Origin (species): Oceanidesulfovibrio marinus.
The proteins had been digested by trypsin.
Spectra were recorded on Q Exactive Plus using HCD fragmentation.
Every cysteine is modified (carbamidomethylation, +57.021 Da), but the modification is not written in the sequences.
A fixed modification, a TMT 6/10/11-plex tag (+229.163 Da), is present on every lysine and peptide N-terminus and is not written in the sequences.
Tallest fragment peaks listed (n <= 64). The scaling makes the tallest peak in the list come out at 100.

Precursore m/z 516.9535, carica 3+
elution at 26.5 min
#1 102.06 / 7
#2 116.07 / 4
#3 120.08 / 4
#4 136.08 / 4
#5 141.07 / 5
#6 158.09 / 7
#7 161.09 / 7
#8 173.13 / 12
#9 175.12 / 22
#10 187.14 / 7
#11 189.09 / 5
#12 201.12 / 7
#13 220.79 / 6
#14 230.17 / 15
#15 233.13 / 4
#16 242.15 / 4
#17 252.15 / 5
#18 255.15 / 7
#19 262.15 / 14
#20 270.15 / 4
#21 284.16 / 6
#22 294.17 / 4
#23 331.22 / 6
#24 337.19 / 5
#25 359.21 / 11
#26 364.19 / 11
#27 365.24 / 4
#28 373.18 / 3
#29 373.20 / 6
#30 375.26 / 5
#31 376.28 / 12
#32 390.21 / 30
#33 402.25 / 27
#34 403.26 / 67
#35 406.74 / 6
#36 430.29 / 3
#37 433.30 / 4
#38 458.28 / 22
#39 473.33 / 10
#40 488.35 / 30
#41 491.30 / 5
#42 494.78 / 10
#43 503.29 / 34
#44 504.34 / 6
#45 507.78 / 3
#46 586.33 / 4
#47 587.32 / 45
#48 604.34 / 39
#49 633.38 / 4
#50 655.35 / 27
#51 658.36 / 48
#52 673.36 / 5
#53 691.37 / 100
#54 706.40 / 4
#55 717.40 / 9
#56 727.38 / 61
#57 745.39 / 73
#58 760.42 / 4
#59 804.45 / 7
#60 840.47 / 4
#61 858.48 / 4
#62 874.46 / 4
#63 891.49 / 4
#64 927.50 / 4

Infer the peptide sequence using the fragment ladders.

The precursor ion at m/z 516.9535 carries charge 3+, so its neutral mass is 1547.839 Da.

y fragments, read from the C-terminus, starting with one water and one proton (19.018):
y1 175.12: +156.10 = R
y2 262.15: +87.03 = S
y3 390.21: +128.06 = Q
y4 503.29: +113.08 = L/I
y5 604.34: +101.05 = T
y6 691.37: +87.03 = S
y7 804.45: +113.08 = L/I
y8 891.49: +87.04 = S
Remainder from the last y ion to MH+: 657.36 = a stretch of undetermined residues

The b series is read from the N-terminus and starts from a proton (1.007):
b1 359.21: +358.20 = E with the terminal +229.16
b2 458.28: +99.07 = V
b3 587.32: +129.04 = E
b4 658.36: +71.04 = A
b5 745.39: +87.03 = S
b6 858.48: +113.09 = L/I

The match is the peptide EVEASISTIQSR. Its calculated mass is 1547.836 Da. These steps cannot tell L from I.

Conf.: 0.99
Annotation: 102.06 E immonium; 158.09 y1-NH3; 161.09 int(ST-CO); 173.13 int(SI-CO); 175.12 y1; 189.09 int(ST); 201.12 int(SI); 230.17 cleaved tag; 242.15 int(IQ); 252.15 y4^2+; 262.15 y2; 331.22 a1; 337.19 y6-H2O^2+; 359.21 b1; 373.18 y3-NH3; 390.21 y3; 430.29 a2; 458.28 b2; 503.29 y4; 586.33 y5-H2O; 587.32 b3; 604.34 y5; 658.36 b4; 673.36 y6-H2O; 691.37 y6; 717.40 a5; 727.38 b5-H2O; 745.39 b5; 804.45 y7; 840.47 b6-H2O; 858.48 b6; 874.46 y8-NH3; 891.49 y8; 927.50 b7-H2O